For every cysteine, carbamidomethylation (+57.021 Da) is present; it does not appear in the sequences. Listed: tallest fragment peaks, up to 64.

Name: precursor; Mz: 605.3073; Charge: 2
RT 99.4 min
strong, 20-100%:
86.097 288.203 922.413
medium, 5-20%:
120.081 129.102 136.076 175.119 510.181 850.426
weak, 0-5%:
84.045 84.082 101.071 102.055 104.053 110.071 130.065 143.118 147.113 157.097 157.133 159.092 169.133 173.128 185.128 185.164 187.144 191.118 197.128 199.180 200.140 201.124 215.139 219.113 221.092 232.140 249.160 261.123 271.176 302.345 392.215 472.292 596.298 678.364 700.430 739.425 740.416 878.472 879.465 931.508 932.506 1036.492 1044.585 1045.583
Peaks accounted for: -
Likeliest peptide: unidentified
Measured neutral mass: 1208.600 Da

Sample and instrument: The peptides come from proteins digested with trypsin.